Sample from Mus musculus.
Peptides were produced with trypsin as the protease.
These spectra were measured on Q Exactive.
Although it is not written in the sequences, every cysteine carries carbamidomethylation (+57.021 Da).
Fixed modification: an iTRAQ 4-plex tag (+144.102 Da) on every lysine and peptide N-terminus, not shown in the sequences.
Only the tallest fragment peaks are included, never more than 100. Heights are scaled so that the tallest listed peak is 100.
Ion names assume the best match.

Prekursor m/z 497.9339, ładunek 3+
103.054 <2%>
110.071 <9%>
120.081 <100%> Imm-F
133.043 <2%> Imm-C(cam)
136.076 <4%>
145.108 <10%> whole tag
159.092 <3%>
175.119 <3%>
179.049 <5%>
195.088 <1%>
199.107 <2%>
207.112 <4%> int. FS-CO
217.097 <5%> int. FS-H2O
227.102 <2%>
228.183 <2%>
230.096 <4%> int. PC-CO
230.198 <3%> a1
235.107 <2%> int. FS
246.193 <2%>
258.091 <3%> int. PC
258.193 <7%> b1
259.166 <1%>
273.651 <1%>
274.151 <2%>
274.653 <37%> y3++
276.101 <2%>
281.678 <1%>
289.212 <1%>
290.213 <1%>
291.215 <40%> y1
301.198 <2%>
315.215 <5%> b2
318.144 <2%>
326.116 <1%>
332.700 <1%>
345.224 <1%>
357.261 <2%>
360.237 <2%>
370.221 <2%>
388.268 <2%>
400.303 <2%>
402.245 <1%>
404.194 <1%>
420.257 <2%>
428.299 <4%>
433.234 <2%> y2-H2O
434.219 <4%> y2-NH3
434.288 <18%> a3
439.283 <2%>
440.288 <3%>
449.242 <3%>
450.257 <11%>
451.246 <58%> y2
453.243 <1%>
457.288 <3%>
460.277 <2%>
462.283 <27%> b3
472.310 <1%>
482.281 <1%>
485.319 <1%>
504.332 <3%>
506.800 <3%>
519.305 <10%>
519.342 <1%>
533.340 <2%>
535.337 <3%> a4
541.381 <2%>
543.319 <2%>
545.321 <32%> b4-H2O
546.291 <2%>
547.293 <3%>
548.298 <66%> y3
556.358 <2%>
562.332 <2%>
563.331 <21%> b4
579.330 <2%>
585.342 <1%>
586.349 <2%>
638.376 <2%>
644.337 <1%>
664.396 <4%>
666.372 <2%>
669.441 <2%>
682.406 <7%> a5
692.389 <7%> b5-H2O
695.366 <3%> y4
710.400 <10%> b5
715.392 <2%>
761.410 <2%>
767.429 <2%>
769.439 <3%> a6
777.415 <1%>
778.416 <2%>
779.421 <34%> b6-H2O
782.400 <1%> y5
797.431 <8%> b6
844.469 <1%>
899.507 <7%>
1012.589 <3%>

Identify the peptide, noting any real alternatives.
{"LGFTFSFPCK": "99%"}